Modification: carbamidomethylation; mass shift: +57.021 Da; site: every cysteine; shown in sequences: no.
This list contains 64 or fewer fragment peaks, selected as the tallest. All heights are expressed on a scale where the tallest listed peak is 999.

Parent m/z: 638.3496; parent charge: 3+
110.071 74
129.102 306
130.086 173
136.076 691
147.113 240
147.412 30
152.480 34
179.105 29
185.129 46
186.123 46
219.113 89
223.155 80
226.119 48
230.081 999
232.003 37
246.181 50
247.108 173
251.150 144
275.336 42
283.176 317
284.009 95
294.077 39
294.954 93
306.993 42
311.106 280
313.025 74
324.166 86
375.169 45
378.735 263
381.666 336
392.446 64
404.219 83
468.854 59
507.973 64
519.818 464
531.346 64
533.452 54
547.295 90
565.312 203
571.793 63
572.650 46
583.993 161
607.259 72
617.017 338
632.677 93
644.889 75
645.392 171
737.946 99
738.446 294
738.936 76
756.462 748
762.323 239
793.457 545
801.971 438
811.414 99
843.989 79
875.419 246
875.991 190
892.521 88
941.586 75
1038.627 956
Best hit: YM[Oxidation]QSVHLPGKPQTLAVK
How sure: firm, 99%
Formula: C86H141N23O24S | Calculated monoisotopic mass: 1912.0241 Da | Bonds covered: 11 of 16 | Source protein: Polyhomeotic-like protein 1 (PHC1, P78364) | Location: 624-640 | Species: Homo sapiens | Precursor neutral mass: 1912.027 Da | Order taken from the database: S4-V5, G9-K10, P11-Q12, T13-A15
Peaks accounted for:
  110.071 immonium H
  129.102 y1-H2O
  130.086 y1-NH3
  136.076 immonium Y
  147.113 y1
  185.129 internal LA
  186.123 internal GK
  223.155 internal HL-CO
  226.119 internal PQ
  246.181 y2
  247.108 b2-CH4SO
  251.150 internal HL
  283.176 internal PGK
  311.106 b2
  324.166 internal SVH
  375.169 b3-CH4SO
  378.735 y7++
  381.666 b6++
  519.818 y10++
  531.346 y5
  583.993 y16+++
  607.259 b5-H2O
  617.017 precursor-CH4SO+++
  632.677 precursor-NH3+++
  644.889 y12++
  737.946 y14++
  738.446 y7-H2O
  756.462 y7
  762.323 b6
  793.457 y15-NH3++
  801.971 y15++
  811.414 b7-CH4SO
  875.419 b7
  941.586 y9
  1038.627 y10

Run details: organism=Homo sapiens. Frag. method: HCD.